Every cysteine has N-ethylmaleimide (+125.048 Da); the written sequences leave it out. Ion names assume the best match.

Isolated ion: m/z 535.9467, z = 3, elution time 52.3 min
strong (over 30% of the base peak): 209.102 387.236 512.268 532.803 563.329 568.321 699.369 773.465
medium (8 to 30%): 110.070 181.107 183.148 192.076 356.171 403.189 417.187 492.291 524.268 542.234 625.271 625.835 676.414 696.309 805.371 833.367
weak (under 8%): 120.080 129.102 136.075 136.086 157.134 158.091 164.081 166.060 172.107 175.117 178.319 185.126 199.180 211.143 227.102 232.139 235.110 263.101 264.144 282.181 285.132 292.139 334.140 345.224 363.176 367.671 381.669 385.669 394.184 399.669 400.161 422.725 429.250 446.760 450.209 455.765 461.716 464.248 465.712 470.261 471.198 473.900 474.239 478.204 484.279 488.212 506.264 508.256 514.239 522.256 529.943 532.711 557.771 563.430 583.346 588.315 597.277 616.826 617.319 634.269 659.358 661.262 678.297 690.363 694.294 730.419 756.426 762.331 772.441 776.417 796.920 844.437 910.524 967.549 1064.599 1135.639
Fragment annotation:
175.117	y1+ +R
232.139	y2+ +G
345.224	y3+ +I
492.291	y4+ +F
563.329	y5+ +A
676.414	y6+ +I
773.465	y7+ +P
387.236	y7++
910.524	y8+ +H
455.765	y8++
967.549	y9+ +G
484.279	y9++
1064.599	y10+ +P
532.803	y10++
1135.639	y11+ +A
568.321	y11++
625.835	y12++ +D
699.369	y13++ +F
512.268	y14+++ +H
209.102	b2+ +AH
356.171	b3+ +F
471.198	b4+ +D
542.234	b5+ +A
696.309	b7+ +PG
833.367	b8+ +H
417.187	b8++
465.712	b9++ +P
522.256	b10++ +I
557.771	b11++ +A
158.091	y1-NH3+
616.826	y12-H2O++
617.319	y12-NH3++
690.363	y13-H2O++
678.297	b7-H2O+
181.107	a2+
514.239	a5+
805.371	a8+
529.943	precursor-H2O+++
157.134	internal IA-CO
183.148	internal PI-CO
185.126	internal IA
211.143	internal PI
263.101	internal FD
282.181	internal PIA
285.132	internal HF
292.139	internal PGH
334.140	internal FDA
363.176	internal APGH
400.161	internal HFD
429.250	internal PIAF
110.070	immonium H
120.080	immonium F
Sequence: AHFDAPGHPIAFIGR
Conf.: 99%
Could also be: nothing close
Chemical formula: C75H108N22O18; Monoisotopic mass: 1604.8212 Da; Error: -1.8 ppm; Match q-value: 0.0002; Residues the ladder does not order: none

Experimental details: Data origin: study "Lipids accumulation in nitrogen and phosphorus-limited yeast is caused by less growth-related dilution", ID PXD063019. Organisms in this study: Yarrowia lipolytica and Rhodotorula toruloides. The protease used was trypsin. Which fragmentation method? HCD.